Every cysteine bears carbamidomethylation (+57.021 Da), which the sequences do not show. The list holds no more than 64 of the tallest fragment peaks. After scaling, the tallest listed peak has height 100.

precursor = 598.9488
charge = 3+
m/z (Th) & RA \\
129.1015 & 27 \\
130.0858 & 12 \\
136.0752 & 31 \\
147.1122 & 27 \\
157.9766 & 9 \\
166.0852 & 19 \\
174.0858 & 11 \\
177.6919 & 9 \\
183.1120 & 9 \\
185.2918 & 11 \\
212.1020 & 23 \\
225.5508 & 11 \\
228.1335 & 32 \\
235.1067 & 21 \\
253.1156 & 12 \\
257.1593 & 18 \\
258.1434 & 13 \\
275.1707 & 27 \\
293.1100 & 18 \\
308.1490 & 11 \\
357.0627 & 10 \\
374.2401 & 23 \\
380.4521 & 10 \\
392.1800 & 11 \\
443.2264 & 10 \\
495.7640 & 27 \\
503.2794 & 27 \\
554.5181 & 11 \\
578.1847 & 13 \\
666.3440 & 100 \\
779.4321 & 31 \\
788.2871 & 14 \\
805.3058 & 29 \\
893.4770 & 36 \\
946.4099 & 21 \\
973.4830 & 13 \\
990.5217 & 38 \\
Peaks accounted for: {"y1 +K": 147.1122, "y2 +Q": 275.1707, "y3 +V": 374.2401, "y4 +E": 503.2794, "y5 +Y": 666.3440, "y6 +L": 779.4321, "y7 +N": 893.4770, "y8 +P": 990.5217, "y8^2": 495.7640, "b2 +IN": 228.1335, "b7": 805.3058, "y1-H2O": 129.1015, "y1-NH3": 130.0858, "y2-H2O": 257.1593, "y2-NH3": 258.1434, "b7-NH3": 788.2871, "int(PN)": 212.1020, "int(YE)": 293.1100, "int(YEV)": 392.1800, "immonium Y": 136.0752}
Call: INM[Oxidation]NSNDPNLYEVQK
Est. probability: 99%
Theoretical neutral mass: 1793.8254 Da
Mass error: -0.5 ppm
Matched intensity: 73%
Bonds covered: 9 of 14
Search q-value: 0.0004
Observed mass: 1793.825 Da
Stretches of unproven order: I1-N2, M3-D7

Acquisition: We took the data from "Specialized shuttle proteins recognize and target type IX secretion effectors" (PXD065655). Derived from Flavobacterium johnsoniae. The sample: strain: CJ1827 (streptomycin-resistant derivative of ATCC 17061); material: cell lysate; medium: Casitone Yeast Extract (CYE); extract: anti-GFP co-immunoprecipitation after DSSO cross-linking. Digestion was done with trypsin. The data come from Q Exactive Plus. Fragment peaks have been charge-reduced to 1+ wherever their charge could be determined.